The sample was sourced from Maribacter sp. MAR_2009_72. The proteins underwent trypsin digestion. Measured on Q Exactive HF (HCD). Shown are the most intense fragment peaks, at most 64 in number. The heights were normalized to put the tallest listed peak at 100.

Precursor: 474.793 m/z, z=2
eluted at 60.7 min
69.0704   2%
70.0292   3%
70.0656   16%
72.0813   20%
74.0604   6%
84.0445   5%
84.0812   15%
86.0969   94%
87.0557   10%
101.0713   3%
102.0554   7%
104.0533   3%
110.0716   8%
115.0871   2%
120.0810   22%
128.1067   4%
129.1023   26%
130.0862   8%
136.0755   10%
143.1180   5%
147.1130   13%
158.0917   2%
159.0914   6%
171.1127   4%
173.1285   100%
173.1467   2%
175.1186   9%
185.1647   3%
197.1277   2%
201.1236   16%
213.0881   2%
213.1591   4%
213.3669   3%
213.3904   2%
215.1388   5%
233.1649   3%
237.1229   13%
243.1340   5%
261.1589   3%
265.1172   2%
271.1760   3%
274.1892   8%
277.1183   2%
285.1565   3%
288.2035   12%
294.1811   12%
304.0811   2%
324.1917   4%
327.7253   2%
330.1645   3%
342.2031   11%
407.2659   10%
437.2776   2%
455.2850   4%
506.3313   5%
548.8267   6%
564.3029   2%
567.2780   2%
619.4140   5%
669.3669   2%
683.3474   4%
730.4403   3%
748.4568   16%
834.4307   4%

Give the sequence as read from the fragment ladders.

From precursor m/z 474.793 and charge 2+, the neutral mass comes to 947.571 Da.

The y series goes from the C-terminus, and its starting value is water plus a proton (19.018):
y1 147.1130: +128.0952 = K
y2 294.1811: +147.0681 = F
y3 407.2659: +113.0848 = L/I
y4 506.3313: +99.0654 = V
y5 619.4140: +113.0827 = L/I
y6 748.4568: +129.0428 = E
Last y ion to whole peptide (MH+): 200.12 = possibly L/I + S, or T + V

Take a proton (1.007) as the start and read the b series from the N-terminus:
b2 201.1236: +200.1163 = possibly L/I + S, or T + V
b3 330.1645: +129.0409 = E

Putting the steps together: <gap 200.1163>ELVLFK. This is not a full sequence. L stands for leucine or isoleucine, which have the same mass.

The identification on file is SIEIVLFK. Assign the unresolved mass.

200.1163 = SI (calculated 200.116)
The peptide's calculated mass is 947.569 Da.

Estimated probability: 99%
Peaks accounted for:
  173.1285 a(2)
  86.0969 immonium L/I
  129.1023 y(1)-18
  120.0810 immonium F
  72.0813 immonium V
  748.4568 y(6)
  201.1236 b(2)
  84.0812 immonium K-17
  147.1130 y(1)
  294.1811 y(2)
  342.2031 internal-EIV
  407.2659 y(3)
  130.0862 y(1)-17
  102.0554 immonium E
  619.4140 y(5)
  243.1340 internal-IE
  84.0445 immonium E-18
  506.3313 y(4)
  215.1388 internal-IE-28
  455.2850 internal-IEIV
  213.1591 internal-IV
  324.1917 internal-EIV-18
  233.1649 internal-LF-28
  330.1645 b(3)
  185.1647 internal-IV-28
  261.1589 internal-LF
  730.4403 y(6)-18